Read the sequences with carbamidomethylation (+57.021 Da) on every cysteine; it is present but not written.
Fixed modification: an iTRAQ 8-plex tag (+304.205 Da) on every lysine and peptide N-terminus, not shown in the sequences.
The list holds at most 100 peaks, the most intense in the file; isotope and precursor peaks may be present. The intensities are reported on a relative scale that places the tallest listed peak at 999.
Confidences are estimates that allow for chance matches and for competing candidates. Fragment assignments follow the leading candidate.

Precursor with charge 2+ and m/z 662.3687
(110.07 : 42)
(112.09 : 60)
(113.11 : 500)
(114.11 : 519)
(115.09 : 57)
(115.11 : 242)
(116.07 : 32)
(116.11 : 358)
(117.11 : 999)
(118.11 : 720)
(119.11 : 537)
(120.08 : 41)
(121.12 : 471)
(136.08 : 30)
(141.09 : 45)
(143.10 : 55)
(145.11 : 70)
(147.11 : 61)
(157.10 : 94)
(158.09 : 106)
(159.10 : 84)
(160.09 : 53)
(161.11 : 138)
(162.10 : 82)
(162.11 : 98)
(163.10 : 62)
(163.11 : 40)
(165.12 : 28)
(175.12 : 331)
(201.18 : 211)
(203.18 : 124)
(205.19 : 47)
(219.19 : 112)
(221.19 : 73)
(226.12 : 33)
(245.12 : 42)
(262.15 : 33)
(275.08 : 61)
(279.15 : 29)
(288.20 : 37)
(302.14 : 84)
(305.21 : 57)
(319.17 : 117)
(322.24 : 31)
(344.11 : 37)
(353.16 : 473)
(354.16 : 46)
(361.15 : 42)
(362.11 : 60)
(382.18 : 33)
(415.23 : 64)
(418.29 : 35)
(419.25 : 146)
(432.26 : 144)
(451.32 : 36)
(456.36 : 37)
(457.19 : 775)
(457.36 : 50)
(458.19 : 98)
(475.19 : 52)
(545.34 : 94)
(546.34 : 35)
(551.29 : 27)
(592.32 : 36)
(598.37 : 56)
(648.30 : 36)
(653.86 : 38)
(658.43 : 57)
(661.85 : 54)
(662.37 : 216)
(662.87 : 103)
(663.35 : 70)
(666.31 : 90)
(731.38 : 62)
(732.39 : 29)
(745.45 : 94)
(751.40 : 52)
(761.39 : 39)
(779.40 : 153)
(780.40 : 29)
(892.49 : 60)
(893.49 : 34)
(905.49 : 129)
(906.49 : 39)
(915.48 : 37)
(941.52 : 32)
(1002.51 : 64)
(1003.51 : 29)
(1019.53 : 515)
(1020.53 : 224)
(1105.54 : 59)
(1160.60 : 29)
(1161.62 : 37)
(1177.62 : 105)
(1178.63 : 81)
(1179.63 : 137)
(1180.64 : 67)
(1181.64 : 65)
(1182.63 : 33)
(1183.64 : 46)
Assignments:
y1	175.12
y2	262.15
y3	319.17
y4	432.26
y5	545.34
y6	658.43
y7	745.45
y8	905.49
b1	419.25
b3	666.31
b4	779.40
b5	892.49
y1-NH3	158.09
y2-NH3	245.12
y3-NH3	302.14
y4-NH3	415.23
b3-H2O	648.30
b4-H2O	761.39
a2	551.29
a4	751.40
prec-NH3++	653.86
prec++	662.37
internal CSL	361.15
imm R-NH3	112.09
reporter ion	113.11
reporter ion	114.11
reporter ion	115.11
reporter ion	116.11
reporter ion	117.11
reporter ion	118.11
reporter ion	119.11
reporter ion	121.12
y5 iso1	546.34
prec++ iso1	662.87
b4 iso1	780.40
b5 iso1	893.49
y8 iso1	906.49
Candidate peptides:
1) NCSLILGSR: 99%
Error: -4.1 ppm
Matched intensity: 55%
Backbone bonds with an ion: 8 of 8
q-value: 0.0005
Neutral mass: 1322.723 Da

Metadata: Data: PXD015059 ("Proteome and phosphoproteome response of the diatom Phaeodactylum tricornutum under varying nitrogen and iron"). The sample material stems from Phaeodactylum tricornutum. The sample: material: cells. Digestion was done with trypsin. Instrument | LTQ Orbitrap Velos.